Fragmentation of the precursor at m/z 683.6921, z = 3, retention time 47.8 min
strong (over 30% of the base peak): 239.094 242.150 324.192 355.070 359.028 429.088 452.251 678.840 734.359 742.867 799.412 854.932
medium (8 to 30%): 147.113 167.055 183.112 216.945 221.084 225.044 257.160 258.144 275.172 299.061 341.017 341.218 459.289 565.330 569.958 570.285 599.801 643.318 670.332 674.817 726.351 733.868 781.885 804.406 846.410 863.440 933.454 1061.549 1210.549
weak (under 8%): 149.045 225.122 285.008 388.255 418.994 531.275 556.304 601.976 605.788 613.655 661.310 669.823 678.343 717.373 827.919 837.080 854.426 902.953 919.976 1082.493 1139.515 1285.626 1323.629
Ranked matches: {"[Gln->pyro-Glu]-QVLQLQASHKESEEALQK": 0.99}
Modified residues: cyclisation to pyroglutamate on the N-terminus
Formula: C88H145N25O31
Calculated monoisotopic mass: 2048.0538 Da
Intensity explained: 55%
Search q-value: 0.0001
Residues whose order the peaks leave open: Q1-V2
Labelled peaks: y14(2+) at 799.41 | LQ internal at 242.15 | b3 at 324.19 | y15-17(2+) at 854.93 | y13-17(2+) at 734.36 | y12(2+) at 678.84 | b4 at 452.25 | y13(2+) at 742.87 | VLQ internal at 341.22 | y15(2+) at 863.44 | y13-18(2+) at 733.87 | y8 at 933.45 | y2-17 at 258.14 | y7 at 804.41 | a2 at 183.11 | y1 at 147.11 | y2-18 at 257.16 | y9 at 1061.55 | y10(2+) at 599.80 | y11(2+) at 643.32 | y2 at 275.17 | b5 at 565.33 | y4 at 459.29 | y12-17(2+) at 670.33 | y3 at 388.26 | y12-18(2+) at 669.82 | y15-18(2+) at 854.43 | y16(3+) at 613.66 | y16(2+) at 919.98 | y6 at 717.37 | y9(2+) at 531.28 | y11 at 1285.63

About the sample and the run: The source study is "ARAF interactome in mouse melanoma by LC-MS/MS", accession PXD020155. Species sampled: Mus musculus. Recorded for this sample: strain: NRAS-mutated mouse melanoma cells; material: cultured melanoma cells; medium: HAM F-12 with 10% fetal bovine serum; extract: anti-ARAF immunoprecipitation, on-bead tryptic digest. The peptides result from digestion with trypsin. For these measurements the instrument was Q Exactive HF-X and fragmentation was done by HCD.